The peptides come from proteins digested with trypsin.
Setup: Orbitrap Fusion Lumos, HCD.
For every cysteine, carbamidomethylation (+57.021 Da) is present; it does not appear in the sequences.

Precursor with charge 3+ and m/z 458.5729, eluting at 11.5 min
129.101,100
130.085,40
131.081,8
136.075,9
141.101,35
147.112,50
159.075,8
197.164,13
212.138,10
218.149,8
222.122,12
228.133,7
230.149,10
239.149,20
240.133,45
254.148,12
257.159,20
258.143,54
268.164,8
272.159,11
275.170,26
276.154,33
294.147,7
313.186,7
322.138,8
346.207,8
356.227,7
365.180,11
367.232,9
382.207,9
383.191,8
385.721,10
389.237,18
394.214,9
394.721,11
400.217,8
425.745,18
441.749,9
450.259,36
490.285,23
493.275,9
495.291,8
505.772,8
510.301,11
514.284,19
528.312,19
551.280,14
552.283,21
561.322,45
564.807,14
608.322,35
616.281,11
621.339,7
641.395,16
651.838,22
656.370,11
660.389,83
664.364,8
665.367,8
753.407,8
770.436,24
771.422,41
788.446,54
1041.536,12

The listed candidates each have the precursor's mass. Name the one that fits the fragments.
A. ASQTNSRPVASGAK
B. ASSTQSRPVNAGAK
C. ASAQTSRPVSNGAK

Option B, ASSTQSRPVNAGAK. The matched b and y ions number 6 for A, 11 for B and 6 for C.

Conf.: almost certain
Ion assignments:
- 147.112: y1
- 218.149: y2
- 275.170: y3
- 346.207: y4
- 656.370: y7
- 450.259: y9++
- 514.284: y10++
- 564.807: y11++
- 608.322: y12++
- 651.838: y13++
- 159.075: b2
- 129.101: y1-H2O
- 130.085: y1-NH3
- 257.159: y3-H2O
- 258.143: y3-NH3
- 505.772: y10-NH3++
- 131.081: a2
- 382.207: int PVNA